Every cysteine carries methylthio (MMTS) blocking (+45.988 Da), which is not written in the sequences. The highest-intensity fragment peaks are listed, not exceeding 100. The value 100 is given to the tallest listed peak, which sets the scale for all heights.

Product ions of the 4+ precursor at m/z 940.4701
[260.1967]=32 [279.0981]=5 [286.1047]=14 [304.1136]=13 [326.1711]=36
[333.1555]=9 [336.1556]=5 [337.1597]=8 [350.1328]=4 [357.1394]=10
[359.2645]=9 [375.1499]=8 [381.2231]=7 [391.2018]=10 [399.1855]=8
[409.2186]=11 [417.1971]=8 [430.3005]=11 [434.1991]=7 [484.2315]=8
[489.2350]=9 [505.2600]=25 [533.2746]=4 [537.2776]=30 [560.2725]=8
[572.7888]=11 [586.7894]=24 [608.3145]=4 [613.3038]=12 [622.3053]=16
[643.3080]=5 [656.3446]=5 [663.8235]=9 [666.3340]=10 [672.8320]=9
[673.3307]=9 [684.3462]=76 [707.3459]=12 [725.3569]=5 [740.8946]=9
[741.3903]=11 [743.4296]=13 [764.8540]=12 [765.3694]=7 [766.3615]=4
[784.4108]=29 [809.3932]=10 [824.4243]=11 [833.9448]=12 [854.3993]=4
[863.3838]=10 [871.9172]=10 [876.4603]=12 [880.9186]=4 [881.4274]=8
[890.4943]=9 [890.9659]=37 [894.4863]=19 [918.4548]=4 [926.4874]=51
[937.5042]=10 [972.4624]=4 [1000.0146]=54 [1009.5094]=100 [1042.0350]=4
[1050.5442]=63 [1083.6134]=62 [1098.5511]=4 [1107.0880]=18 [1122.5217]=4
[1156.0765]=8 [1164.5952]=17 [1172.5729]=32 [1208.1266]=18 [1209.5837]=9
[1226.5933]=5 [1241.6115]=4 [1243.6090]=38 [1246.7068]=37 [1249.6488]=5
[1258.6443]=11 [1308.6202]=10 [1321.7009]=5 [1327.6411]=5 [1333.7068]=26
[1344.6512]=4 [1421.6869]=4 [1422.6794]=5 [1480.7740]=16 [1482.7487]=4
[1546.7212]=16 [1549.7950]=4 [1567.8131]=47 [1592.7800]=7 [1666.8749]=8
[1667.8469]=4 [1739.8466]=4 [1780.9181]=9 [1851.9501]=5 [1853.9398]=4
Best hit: TVAHQFPLDYATSDLTFANVSFSYPSRPSEAVLK
Match probability: 0.99
Modifications: none
Formula: C172H256N42O53
Bond coverage: 24 of 33
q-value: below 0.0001
Species: Saccharomyces cerevisiae
Precursor neutral mass: 3757.851 Da
Identified fragments: 260.1967 [y2] | 359.2645 [y3] | 430.3005 [y4] | 743.4296 [y7] | 1083.6134 [y10] | 1333.7068 [y12] | 1480.7740 [y13] | 740.8946 [y13 2+] | 1567.8131 [y14] | 784.4108 [y14 2+] | 1666.8749 [y15] | 833.9448 [y15 2+] | 1780.9181 [y16] | 890.9659 [y16 2+] | 1851.9501 [y17] | 926.4874 [y17 2+] | 1000.0146 [y18 2+] | 1050.5442 [y19 2+] | 1107.0880 [y20 2+] | 1164.5952 [y21 2+] | 1208.1266 [y22 2+] | 1258.6443 [y23 2+] | 409.2186 [b4] | 537.2776 [b5] | 684.3462 [b6] | 391.2018 [b7 2+] | 894.4863 [b8] | 1009.5094 [b9] | 505.2600 [b9 2+] | 1172.5729 [b10] | 586.7894 [b10 2+] | 1243.6090 [b11] | 622.3053 [b11 2+] | 1344.6512 [b12] | 672.8320 [b12 2+] | 1546.7212 [b14] | 880.9186 [b16 2+] | 1549.7950 [y14-H2O] | 1042.0350 [y19-NH3 2+] | 1156.0765 [y21-NH3 2+] | 1249.6488 [y23-H2O 2+] | 666.3340 [b6-H2O] | 876.4603 [b8-H2O] | 1226.5933 [b11-NH3] | 613.3038 [b11-H2O 2+] | 1327.6411 [b12-NH3] | 663.8235 [b12-H2O 2+] | 707.3459 [b13-H2O 2+] | 764.8540 [b14-H2O 2+] | 871.9172 [b16-H2O 2+] | 1421.6869 [b26-H2O 2+] | 381.2231 [a4] | 279.0981 [internal DY] | 286.1047 [internal TSD-H2O] | 304.1136 [internal TSD] | 326.1711 [internal PLD] | 333.1555 [internal FAN] | 336.1556 [internal YAT] | 337.1597 [internal AHQ] | 350.1328 [internal DYA] | 375.1499 [internal ATSD] | 417.1971 [internal TSDL] | 484.2315 [internal AHQF] | 489.2350 [internal PLDY] | 560.2725 [internal PLDYA] | 673.3307 [b12 2+ isotope] | 741.3903 [y13 2+ isotope] | 881.4274 [b16 2+ isotope]

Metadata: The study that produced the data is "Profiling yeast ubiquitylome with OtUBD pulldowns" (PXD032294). Sampled organism(s): Saccharomyces cerevisiae. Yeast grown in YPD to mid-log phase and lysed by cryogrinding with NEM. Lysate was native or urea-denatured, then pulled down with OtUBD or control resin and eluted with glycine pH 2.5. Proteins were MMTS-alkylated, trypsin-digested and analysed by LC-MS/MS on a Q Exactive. The sample: material: whole cell lysate, affinity pulldown eluate; medium: YPD; time: mid-exponential phase. For digestion, trypsin was used. Instrument of acquisition: Q Exactive.